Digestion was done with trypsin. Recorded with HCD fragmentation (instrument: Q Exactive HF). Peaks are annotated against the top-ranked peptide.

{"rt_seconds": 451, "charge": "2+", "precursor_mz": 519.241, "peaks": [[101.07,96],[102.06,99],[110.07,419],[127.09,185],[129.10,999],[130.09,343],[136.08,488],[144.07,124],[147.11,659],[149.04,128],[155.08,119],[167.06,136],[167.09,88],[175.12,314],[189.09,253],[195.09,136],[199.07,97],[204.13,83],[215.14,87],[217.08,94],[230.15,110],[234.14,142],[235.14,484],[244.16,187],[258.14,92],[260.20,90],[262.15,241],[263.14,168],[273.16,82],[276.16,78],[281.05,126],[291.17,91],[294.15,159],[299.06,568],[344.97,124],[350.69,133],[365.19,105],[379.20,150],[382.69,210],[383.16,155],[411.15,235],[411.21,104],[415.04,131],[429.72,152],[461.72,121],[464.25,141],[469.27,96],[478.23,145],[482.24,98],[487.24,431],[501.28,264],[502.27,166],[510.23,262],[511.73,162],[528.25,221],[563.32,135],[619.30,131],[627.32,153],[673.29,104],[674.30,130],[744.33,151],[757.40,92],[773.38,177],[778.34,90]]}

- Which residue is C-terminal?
  Residue: lysine (K).

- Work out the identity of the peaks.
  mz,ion
147.11,y1
294.15,y2
365.19,y3
528.25,y4
627.32,y5
382.69,y6++
411.21,y7++
461.72,y8++
217.08,b2
510.23,b5
673.29,b6
744.33,b7
129.10,y1-H2O
130.09,y1-NH3
230.15,y2-CH4SO
464.25,y4-CH4SO
563.32,y5-CH4SO
350.69,y6-CH4SO++
757.40,y7-CH4SO
379.20,y7-CH4SO++
429.72,y8-CH4SO++
199.07,b2-H2O
189.09,a2
482.24,a5
487.24,p-CH4SO++
110.07,Imm-H
136.08,Imm-Y

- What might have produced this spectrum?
  #1 DTGHVYAM[+15.9949]K | 0.99

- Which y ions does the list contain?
  y1, y2, y3, y4, y5, y6, y7 and y8.

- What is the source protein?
  Serine/threonine-protein kinase 38 (STK38, Q15208), residues 110 to 118.

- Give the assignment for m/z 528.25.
  The peak at m/z 528.25 is y4: the last 4 residues (YAMK), charge 1+.

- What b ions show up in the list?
  b2, b5, b6 and b7.